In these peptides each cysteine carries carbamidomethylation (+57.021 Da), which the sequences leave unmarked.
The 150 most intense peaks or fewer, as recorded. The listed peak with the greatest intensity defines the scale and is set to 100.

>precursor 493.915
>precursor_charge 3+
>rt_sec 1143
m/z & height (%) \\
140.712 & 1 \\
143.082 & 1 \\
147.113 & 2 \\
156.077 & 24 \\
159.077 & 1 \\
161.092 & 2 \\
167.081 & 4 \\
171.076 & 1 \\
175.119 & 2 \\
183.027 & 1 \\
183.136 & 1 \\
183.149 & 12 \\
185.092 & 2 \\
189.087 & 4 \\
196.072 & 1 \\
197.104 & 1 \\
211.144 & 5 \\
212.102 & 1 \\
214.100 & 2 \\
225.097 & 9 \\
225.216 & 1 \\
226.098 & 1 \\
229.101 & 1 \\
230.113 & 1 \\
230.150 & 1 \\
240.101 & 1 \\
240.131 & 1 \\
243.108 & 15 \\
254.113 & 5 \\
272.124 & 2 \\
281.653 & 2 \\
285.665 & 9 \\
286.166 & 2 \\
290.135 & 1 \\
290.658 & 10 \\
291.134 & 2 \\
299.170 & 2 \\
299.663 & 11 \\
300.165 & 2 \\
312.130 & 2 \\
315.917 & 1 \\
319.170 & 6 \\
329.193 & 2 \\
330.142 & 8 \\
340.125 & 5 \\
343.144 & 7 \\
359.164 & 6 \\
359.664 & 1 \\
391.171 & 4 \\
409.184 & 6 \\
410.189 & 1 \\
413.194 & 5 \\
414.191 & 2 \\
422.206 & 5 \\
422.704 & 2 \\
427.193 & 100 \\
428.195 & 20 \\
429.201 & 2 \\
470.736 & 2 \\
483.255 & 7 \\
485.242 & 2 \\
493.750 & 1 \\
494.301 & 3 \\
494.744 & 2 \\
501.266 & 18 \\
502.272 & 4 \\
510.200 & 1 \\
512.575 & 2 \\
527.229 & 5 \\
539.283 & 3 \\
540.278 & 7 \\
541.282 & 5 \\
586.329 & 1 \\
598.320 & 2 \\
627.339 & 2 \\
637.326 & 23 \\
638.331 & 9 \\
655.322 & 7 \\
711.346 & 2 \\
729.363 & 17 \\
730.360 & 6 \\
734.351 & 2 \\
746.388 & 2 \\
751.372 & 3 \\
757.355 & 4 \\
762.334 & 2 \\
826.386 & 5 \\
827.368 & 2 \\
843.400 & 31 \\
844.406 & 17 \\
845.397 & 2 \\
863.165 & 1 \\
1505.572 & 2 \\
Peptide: STKPSPMNPLPSSH (confidence 99%)
Calculated mass: 1478.7188 Da | Backbone bonds with an ion: 10 of 13 | Source protein: Lymphocyte cytosolic protein 2 (LCP2, Q13094) | Location: 346-359 | Species: Homo sapiens | Neutral mass: 1478.723 Da
Peak labels: 156.077: y1+; 161.092: a2+; 167.081: PS-H2O internal; 171.076: b2-H2O+; 183.149: PL-CO internal; 185.092: PS internal; 189.087: b2+; 211.144: PL internal; 212.102: NP internal; 214.100: y4++; 225.097: y2-H2O+; 226.098: y2-H2O+ iso1; 229.101: PM internal; 230.150: TK internal; 243.108: y2+; 254.113: PSS-H2O internal; 272.124: PSS internal; 290.658: b6-H2O++; 299.170: b3-H2O+; 299.663: b6++; 300.165: b6++ iso1; 312.130: y3-H2O+; 319.170: y6++; 330.142: y3+; 343.144: PMN internal; 409.184: y4-H2O+; 410.189: y4-H2O+ iso1; 413.194: b8-H2O++; 422.206: b8++; 422.704: b8++ iso1; 427.193: y4+; 428.195: y4+ iso1; 429.201: y4+ iso2; 470.736: b9++; 483.255: b5-H2O+; 501.266: b5+; 502.272: b5+ iso1; 527.229: PSPMN internal; 540.278: y5+; 541.282: y5+ iso1; 598.320: b6+; 637.326: y6+; 638.331: y6+ iso1; 711.346: b7-H2O+; 729.363: b7+; 730.360: b7+ iso1; 734.351: y7-NH3+; 751.372: y7+; 826.386: b8-NH3+; 843.400: b8+; 844.406: b8+ iso1

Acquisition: Source organism: Homo sapiens. Conditions of this sample: strain: HEK293T; material: virus-like particles; genotype: GAG-unrelated bait (control). Fragmentation: HCD.